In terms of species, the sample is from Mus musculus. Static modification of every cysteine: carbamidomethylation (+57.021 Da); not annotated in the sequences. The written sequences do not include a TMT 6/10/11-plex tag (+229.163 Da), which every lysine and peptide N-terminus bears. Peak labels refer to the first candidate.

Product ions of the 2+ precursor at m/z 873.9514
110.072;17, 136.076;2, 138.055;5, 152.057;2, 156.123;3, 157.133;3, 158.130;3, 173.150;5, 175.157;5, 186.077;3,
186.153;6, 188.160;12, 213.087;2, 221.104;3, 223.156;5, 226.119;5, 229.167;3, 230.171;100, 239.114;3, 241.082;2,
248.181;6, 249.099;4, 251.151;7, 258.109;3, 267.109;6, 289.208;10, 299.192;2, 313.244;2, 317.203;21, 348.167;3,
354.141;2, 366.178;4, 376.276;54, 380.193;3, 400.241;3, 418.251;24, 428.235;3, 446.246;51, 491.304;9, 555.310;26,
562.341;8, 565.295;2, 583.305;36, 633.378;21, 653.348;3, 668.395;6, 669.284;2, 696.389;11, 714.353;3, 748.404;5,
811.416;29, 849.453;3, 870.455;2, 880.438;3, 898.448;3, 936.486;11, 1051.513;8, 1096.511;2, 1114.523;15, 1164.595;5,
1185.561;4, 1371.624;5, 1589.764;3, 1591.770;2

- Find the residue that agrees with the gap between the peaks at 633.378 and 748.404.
  Delta = 115.026; match: aspartate (D) (residue mass 115.027).

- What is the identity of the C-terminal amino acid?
  Lysine, K.

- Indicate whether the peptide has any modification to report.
  Yes, the peptide has deamidation on Q2 and deamidation on N5.

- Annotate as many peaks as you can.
  110.072 imm(H); 223.156 int HL-CO; 230.171 intact tag; 239.114 int Q[Deamidated]H-CO; 251.151 int HL; 258.109 int DAA; 267.109 int Q[Deamidated]H; 289.208 a1; 317.203 b1; 366.178 int HLN[Deamidated]; 376.276 y1; 380.193 int Q[Deamidated]HL; 418.251 a2; 428.235 b2-H2O; 446.246 b2; 491.304 y2; 555.310 a3; 562.341 y3; 565.295 b3-H2O; 583.305 b3; 633.378 y4; 668.395 a4; 696.389 b4; 748.404 y5; 811.416 b5; 849.453 y6; 870.455 a6; 880.438 b6-H2O; 898.448 b6; 936.486 y7; 1051.513 y8; 1096.511 b8-H2O; 1114.523 b8; 1164.595 y9; 1185.561 b9; 1371.624 b11

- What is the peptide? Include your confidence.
    SQ[Deamidated]HLN[Deamidated]STDAADK (prob. 0.99)

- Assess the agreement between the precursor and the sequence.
  The mass error is +2.6 ppm, as the calculated m/z is 873.9492.

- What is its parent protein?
  GDP-fucose protein O-fucosyltransferase 2 (Pofut2, Q8VHI3), residues 255 to 266.

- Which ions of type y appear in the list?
  y1, y2, y3, y4, y5, y6, y7, y8 and y9.